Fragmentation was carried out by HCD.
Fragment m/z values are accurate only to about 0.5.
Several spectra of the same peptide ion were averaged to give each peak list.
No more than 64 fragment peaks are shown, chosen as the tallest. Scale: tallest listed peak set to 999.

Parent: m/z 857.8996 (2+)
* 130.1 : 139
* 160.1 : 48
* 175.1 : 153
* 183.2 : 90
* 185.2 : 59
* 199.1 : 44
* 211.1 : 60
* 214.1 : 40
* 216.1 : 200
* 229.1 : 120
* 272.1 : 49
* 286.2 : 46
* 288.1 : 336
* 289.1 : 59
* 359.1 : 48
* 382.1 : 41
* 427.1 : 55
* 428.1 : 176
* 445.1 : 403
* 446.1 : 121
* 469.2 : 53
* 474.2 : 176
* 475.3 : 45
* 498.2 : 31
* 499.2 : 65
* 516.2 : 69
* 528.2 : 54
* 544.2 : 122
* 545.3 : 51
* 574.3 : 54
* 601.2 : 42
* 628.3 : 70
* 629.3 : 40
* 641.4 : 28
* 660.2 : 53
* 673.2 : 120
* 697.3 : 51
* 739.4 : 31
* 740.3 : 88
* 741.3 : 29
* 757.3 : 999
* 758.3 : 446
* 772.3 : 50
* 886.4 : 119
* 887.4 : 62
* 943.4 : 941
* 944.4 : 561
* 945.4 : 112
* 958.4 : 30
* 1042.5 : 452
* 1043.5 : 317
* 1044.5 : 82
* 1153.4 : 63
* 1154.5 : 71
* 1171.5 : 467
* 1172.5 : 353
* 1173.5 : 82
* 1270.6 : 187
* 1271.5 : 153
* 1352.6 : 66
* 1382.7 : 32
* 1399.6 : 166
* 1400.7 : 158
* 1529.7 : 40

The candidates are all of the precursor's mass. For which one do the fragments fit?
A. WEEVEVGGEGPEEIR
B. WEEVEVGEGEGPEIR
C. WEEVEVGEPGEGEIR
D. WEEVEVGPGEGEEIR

Option C. Matched ions (b and y): 12 for A, 14 for B, 16 for C and 12 for D.

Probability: 0.99
Peak labels:
y1	175.1
y4	474.2
y6	660.2
y7	757.3
y8	886.4
y9	943.4
y10	1042.5
y11	1171.5
y12	1270.6
y13	1399.6
b3	445.1
b4	544.2
b5	673.2
b6	772.3
b8	958.4
y7-H2O	739.4
y7-NH3	740.3
y11-H2O	1153.4
y11-NH3	1154.5
y13-NH3	1382.7
b3-H2O	427.1
b3-NH3	428.1
a4	516.2
a2 or y2	288.1
b3 13C	446.1
y4 13C	475.3
b4 13C	545.3
y7-NH3 13C	741.3
y7 13C	758.3
y8 13C	887.4
y9 13C	944.4
y10 13C	1043.5
y11 13C	1172.5
y12 13C	1271.5
y13 13C	1400.7